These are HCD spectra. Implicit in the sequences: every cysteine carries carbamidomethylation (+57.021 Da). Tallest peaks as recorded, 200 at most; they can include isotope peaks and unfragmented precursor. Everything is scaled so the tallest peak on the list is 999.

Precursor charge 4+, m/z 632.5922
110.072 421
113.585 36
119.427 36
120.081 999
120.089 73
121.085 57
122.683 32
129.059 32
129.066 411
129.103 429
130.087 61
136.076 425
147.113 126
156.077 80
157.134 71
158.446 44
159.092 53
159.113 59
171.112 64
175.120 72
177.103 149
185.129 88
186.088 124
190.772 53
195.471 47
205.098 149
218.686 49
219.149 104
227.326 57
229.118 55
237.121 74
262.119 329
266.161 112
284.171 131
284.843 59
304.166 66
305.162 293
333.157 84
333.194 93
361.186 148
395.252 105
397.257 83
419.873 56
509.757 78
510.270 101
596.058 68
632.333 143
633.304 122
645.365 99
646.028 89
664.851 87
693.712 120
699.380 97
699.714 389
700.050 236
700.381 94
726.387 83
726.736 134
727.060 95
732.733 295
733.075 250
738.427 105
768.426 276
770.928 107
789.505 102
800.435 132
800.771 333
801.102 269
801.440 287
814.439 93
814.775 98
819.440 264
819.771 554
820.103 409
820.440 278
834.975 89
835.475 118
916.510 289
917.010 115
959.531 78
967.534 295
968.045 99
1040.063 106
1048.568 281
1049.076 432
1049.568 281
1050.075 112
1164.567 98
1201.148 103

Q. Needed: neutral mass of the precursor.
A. It is 2526.340 Da, since (m/z − 1.00728) × 4 gives that value.

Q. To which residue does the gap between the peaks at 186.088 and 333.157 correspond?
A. The match is phenylalanine (F): gap 147.069, residue mass 147.068.

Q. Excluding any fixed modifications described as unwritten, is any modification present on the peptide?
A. No.

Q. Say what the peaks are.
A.
  110.072 immonium H
  120.081 immonium F
  121.085 immonium F isotope
  129.066 b2
  129.103 y1-H2O
  130.087 y1-NH3
  136.076 immonium Y
  147.113 y1
  186.088 b3
  262.119 int(GGF)
  266.161 y2-H2O
  284.171 y2
  304.166 int(GFV)
  305.162 a4
  333.157 b4
  361.186 int(GGFV)
  397.257 y3
  664.851 y11++
  699.380 y17+++
  770.928 y13++
  800.435 y20+++
  800.771 y20+++ isotope
  801.102 y20+++ 2nd isotope
  801.440 y20+++ 3rd isotope
  819.440 y21+++
  819.771 y21+++ isotope
  820.103 y21+++ 2nd isotope
  820.440 y21+++ 3rd isotope
  834.975 y14++
  835.475 y14++ isotope
  916.510 y15++
  917.010 y15++ isotope
  1048.568 y17++
  1049.076 y17++ isotope
  1049.568 y17++ 2nd isotope
  1050.075 y17++ 3rd isotope

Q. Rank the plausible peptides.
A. AGGFVYTYKLVNNGEKLEFLHK (prob. 0.99)

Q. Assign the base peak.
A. m/z 120.081 = immonium F; the immonium ion of phenylalanine.

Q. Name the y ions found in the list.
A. y1, y2, y3, y11, y13, y14, y15, y17, y20 and y21.